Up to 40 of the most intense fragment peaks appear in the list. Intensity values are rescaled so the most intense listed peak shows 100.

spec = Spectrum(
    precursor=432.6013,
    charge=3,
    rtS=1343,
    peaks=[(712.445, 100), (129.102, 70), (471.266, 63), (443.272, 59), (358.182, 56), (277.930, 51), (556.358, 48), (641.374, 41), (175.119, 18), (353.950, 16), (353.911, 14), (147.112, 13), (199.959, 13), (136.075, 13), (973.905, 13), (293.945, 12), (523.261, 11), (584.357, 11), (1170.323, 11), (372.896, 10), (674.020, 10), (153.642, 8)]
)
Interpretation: RSNIIGVGVRPK
Confidence in the match: high, 99%
Other contenders: none
Formula: C56H102N20O15
Error: -1.0 ppm
Bonds covered: 6 of 11
Neutral mass: 1294.782 Da
Fragment annotation: 147.112 [y_1] | 556.358 [y_5] | 712.445 [y_7] | 358.182 [b_3] | 471.266 [b_4] | 641.374 [b_6] | 129.102 [y_1-18] | 443.272 [a_4]

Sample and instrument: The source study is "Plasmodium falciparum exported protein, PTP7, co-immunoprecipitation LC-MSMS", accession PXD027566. This one is from Plasmodium falciparum 3D7. The study characterises PTP7 (PF3D7_0301700), an exported Plasmodium falciparum protein at the Maurer's clefts involved in trafficking the virulence protein EMP1 to the red blood cell surface. GFP-tagged PTP7 was immunoprecipitated from infected red blood cell lysates with GFP-Trap and co-purifying proteins were identified by LC-MS/MS. Sample details: material: infected red blood cells, mid-trophozoite stage; genotype: PTP7-GFP endogenous tag; treatment: GFP-Trap pull-down of PTP7-GFP; time: mid-trophozoite stage; medium: RPMI 1640 with human serum and AlbuMAX II, human red blood cells; extract: co-immunoprecipitation eluate (GFP-Trap). The protease used was trypsin. The instrument was Q Exactive HF.